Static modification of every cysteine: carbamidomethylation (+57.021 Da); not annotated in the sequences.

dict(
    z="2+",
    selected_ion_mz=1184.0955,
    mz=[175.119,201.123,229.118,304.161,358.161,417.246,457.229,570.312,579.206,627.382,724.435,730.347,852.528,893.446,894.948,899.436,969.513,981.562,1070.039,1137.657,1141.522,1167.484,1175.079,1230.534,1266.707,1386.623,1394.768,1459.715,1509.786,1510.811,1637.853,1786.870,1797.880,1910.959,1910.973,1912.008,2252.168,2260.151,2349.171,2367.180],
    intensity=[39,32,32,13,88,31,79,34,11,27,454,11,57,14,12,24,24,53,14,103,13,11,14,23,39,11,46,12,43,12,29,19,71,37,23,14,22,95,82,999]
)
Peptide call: DIEVLCQDQEGVEKPPIIER (confidence 99%)
Molecular formula: C101H167N27O36S
Precursor mass error: -1.0 ppm
Matched intensity: 88%
Bond coverage: 17 of 19
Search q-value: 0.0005
Organism: Nematostella vectensis
Observed mass: 2366.176 Da
Order not fixed by the main ion series: G11-V12, P16-I17
Fragment annotation:
m/z 175.119: y1
m/z 304.161: y2
m/z 417.246: y3
m/z 627.382: y5
m/z 724.435: y6
m/z 852.528: y7
m/z 981.562: y8
m/z 1137.657: y10
m/z 1266.707: y11
m/z 1394.768: y12
m/z 1509.786: y13
m/z 1637.853: y14
m/z 1797.880: y15
m/z 899.436: y15++
m/z 1910.959: y16
m/z 1070.039: y18++
m/z 2252.168: y19
m/z 229.118: b2
m/z 358.161: b3
m/z 457.229: b4
m/z 570.312: b5
m/z 730.347: b6
m/z 1230.534: b10
m/z 1386.623: b12
m/z 201.123: a2
m/z 1175.079: precursor-H2O++
m/z 2367.180: precursor

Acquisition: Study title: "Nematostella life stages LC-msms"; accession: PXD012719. The sample was sourced from Nematostella vectensis. The digesting enzyme was trypsin. These spectra were measured on Q Exactive. Note that fragments of known charge are reported as if singly charged.